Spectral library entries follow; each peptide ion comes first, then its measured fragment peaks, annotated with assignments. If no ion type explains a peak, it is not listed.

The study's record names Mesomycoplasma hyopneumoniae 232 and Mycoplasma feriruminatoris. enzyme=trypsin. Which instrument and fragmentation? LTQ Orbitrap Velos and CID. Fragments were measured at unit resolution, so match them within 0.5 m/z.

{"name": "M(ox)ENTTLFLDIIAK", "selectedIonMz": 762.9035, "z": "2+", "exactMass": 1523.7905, "mz": [559.4,672.4,688.4,819.5,820.6,932.6,933.6,948.5,1033.6,1134.7,1248.8], "h": [23,37,18,100,25,55,22,14,33,22,31], "ion": ["y5","y6","b6-H2O","y7","y7 M+1","y8","y8 M+1","b8-H2O","y9","y10","y11"]}
Confidence in the match: near certain, 99%

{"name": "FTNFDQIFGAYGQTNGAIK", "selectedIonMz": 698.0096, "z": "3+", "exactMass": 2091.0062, "mz": [476.5,502.3,535.9,571.3,603.4,613.8,625.5,670.7,770.6,771.5,788.4,789.5,866.5,917.2,951.6,952.6,973.8,1013.6,1141.5,1142.6], "h": [17,13,15,13,19,16,12,13,19,12,100,25,18,13,18,11,34,11,25,17], "ion": ["y9++","y5","b9++","b10++","y6","y12++","b5","y13++","y8-H2O","y8-H2O M+1","y8","y8 M+1","b7","b17++","y9","y9 M+1","b18++","b8","b10","b10 M+1"]}
Confidence in the match: near certain, 99%